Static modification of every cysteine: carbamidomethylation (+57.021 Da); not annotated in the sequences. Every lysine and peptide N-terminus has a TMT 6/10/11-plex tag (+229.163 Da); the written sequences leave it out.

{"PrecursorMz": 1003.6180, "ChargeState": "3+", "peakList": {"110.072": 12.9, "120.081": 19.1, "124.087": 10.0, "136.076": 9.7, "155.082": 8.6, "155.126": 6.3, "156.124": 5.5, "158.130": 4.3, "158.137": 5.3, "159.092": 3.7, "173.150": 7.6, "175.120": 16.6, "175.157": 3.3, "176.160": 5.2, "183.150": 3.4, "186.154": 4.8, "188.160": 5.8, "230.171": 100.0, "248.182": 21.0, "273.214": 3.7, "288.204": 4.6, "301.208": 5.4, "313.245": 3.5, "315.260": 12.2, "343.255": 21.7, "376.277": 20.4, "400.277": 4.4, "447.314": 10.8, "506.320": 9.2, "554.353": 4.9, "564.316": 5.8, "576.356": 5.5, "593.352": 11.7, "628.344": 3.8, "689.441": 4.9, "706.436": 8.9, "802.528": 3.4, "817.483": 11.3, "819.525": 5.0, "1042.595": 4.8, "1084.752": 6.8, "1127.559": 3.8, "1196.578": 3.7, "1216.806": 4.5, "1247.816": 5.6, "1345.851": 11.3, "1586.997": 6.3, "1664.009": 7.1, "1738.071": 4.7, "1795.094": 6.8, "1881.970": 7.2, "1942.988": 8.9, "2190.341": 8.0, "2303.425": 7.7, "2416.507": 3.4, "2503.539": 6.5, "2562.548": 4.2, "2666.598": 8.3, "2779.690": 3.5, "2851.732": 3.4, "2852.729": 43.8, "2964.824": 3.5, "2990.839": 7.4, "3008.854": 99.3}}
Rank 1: LYSILGTTLKDEGKLLEAK (0.99)
Chemical formula: C127[13C]16H242N26[15N]4O38
Error: -0.8 ppm
Share of listed intensity explained: 55%
Bonds covered: 12 of 18
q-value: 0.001
Organism: Homo sapiens
Measured neutral mass: 3007.832 Da
Annotation:
* 136.076 = Y immonium
* 230.171 = cleaved tag
* 315.260 = a1
* 343.255 = b1
* 376.277 = y1
* 447.314 = y2
* 506.320 = b2
* 576.356 = y3
* 593.352 = b3
* 689.441 = y4
* 706.436 = b4
* 802.528 = y5
* 819.525 = b5
* 1216.806 = y7
* 1345.851 = y8
* 1664.009 = b11
* 2190.341 = y14
* 2303.425 = y15
* 2416.507 = y16
* 2503.539 = y17
* 2562.548 = b17
* 2666.598 = y18
* 3008.854 = parent

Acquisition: Derived from Homo sapiens. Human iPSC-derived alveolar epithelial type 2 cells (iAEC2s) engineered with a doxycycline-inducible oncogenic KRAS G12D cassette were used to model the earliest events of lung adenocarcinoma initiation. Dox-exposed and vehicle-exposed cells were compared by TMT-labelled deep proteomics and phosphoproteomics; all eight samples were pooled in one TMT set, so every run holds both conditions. Sample conditions: strain: iPSC line with NKX2-1 GFP and SFTPC tdTomato reporters; material: iPSC-derived alveolar epithelial type 2 cells; genotype: doxycycline-inducible KRAS G12D in AAVS1; extract: whole proteome; tmt mix: doxycycline vs vehicle. The proteins had been digested by trypsin. Instrument used: Q Exactive HF-X. Fragment peaks have been charge-reduced to 1+ wherever their charge could be determined.